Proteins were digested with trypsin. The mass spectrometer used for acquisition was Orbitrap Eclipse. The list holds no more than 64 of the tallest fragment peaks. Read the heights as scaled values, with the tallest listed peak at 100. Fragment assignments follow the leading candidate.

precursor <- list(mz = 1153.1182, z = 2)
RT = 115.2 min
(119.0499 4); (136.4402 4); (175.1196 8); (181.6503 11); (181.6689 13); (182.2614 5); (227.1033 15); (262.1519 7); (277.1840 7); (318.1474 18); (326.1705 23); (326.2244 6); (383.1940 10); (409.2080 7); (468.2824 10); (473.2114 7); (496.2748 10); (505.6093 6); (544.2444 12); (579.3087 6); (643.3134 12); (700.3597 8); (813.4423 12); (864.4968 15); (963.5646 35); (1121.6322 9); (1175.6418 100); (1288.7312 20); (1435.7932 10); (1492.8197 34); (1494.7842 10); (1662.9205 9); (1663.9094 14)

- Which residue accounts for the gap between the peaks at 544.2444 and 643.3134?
  The residue mass of valine (V) is 99.0684, which matches the gap of 99.0690.

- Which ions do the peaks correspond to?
  175.1196 → y1 +R
262.1519 → y2 +S
864.4968 → y8
963.5646 → y9 +V
1175.6418 → y11 +PD
1288.7312 → y12 +I
1435.7932 → y13 +F
1492.8197 → y14 +G
1662.9205 → y16 +GI
318.1474 → b3 +VAM[+15.9949]
544.2444 → b5 +PE
643.3134 → b6 +V
227.1033 → int. PE
326.1705 → int. PEV
383.1940 → int. PEVG
496.2748 → int. PEVGI

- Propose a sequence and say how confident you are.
  VAM[+15.9949]PEVGIGFIPDVGGVYLLSR
Match probability: 99%
Other candidates: n/a

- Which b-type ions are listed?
  b3, b5 and b6.

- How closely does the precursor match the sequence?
  The calculated m/z equals 1153.1167; accordingly, the error equals +1.3 ppm.

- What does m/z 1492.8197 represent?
  At m/z 1492.8197 the ion is y14, which denotes the last 14 residues (GFIPDVGGVYLLSR), charge 1+.

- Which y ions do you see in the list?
  y1, y2, y8, y9, y11, y12, y13, y14 and y16.